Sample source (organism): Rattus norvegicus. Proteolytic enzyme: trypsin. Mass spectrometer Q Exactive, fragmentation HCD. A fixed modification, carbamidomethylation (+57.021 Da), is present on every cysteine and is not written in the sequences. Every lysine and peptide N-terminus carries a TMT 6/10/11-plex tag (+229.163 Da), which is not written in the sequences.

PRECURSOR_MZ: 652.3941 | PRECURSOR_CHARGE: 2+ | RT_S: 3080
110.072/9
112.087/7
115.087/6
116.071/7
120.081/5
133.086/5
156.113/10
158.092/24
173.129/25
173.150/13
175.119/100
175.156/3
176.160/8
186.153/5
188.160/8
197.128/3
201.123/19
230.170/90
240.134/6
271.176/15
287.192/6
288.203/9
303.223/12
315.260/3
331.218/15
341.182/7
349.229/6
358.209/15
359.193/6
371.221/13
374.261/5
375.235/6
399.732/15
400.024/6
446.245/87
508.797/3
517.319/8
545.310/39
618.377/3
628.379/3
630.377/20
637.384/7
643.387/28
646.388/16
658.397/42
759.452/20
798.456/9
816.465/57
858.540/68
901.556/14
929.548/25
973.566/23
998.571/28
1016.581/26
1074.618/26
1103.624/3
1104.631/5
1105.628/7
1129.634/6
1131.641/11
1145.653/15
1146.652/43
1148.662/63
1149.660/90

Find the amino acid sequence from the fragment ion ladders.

The 2+ precursor ion, m/z 652.3941, has neutral mass 1302.774 Da.

y series, read from the C-terminus, starting from water plus a proton (19.018):
y1 175.119: +156.101 = R
y2 288.203: +113.084 = L/I
y3 375.235: +87.032 = S
y? 646.388: +271.153 = an unresolved gap
y? 858.540: +212.152 = tentatively L/I + V, order unknown
y? 973.566: +115.026 = D
From the final y ion to the whole peptide (MH+): 330.21 = T with the terminal +229.16

Starting from a proton (1.007), the b series reads from the N-terminus:
b1 331.218: +330.211 = T with the terminal +229.16
b2 446.245: +115.027 = D
b3 545.310: +99.065 = V
b4 658.397: +113.087 = L/I
b5 759.452: +101.055 = T
b6 816.465: +57.013 = G
b7 929.548: +113.083 = L/I
b8 1016.581: +87.033 = S
Between the last b ion and the whole peptide (MH+ - H2O): 269.19 = tentatively L/I + R, order unknown

The peptide that matches is TDVLTGLSIR, with a calculated mass of 1302.771 Da. The masses do not tell L from I, so that choice is not read from the ladders.

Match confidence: near certain, 99%
Marked peaks: 112.087 imm R-NH3; 158.092 y(1)-NH3; 173.129 int(LS-CO); 175.119 y(1); 201.123 int(LS); 230.170 whole tag; 271.176 y(2)-NH3; 288.203 y(2); 303.223 a(1); 331.218 b(1); 358.209 y(3)-NH3; 359.193 int(TGLS); 375.235 y(3); 446.245 b(2); 517.319 a(3); 545.310 b(3); 628.379 y(6)-H2O; 643.387 precursor-H2O^2+; 646.388 y(6); 658.397 b(4); 759.452 b(5); 798.456 b(6)-H2O; 816.465 b(6); 858.540 y(8); 901.556 a(7); 929.548 b(7); 973.566 y(9); 998.571 b(8)-H2O; 1016.581 b(8)